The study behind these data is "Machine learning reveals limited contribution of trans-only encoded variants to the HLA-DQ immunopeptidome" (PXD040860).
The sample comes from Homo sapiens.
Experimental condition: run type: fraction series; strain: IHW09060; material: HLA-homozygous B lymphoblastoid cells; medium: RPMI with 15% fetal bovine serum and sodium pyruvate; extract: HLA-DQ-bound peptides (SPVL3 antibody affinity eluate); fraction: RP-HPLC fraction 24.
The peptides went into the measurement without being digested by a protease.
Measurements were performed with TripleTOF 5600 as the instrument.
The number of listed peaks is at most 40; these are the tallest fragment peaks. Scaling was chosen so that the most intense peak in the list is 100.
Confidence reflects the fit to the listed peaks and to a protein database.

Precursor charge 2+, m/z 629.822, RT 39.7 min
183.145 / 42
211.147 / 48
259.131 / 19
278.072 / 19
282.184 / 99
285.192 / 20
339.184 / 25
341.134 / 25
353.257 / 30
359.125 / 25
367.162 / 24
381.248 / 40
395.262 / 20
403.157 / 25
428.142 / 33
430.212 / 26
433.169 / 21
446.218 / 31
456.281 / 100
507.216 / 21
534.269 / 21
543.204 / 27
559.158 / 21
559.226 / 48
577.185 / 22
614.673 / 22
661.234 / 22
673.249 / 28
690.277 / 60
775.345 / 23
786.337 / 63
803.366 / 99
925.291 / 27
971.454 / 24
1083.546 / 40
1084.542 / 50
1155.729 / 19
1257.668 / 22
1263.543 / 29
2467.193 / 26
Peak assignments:
- 456.281: y5
- 359.125: b3 +DEN
- 577.185: b5 +SM
- 690.277: b6 +L
- 803.366: b7 +I
- 1084.542: b10 +PIA
- 428.142: b4-H2O
- 673.249: b6-NH3
- 786.337: b7-NH3
- 282.184: internal PIA
- 381.248: internal PIAV
- 395.262: internal IPIA
Ranked matches:
#1 DENSMLIPIAVG, probable
Theoretical neutral mass: 1257.6275 Da; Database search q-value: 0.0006; Protein match: Lysosome-associated membrane glycoprotein 1 (LAMP1, P11279); Protein positions: 378-389; Taxon: Homo sapiens; Order not shown by the fragments: D1-N3, S4-M5, P8-A10, V11-G12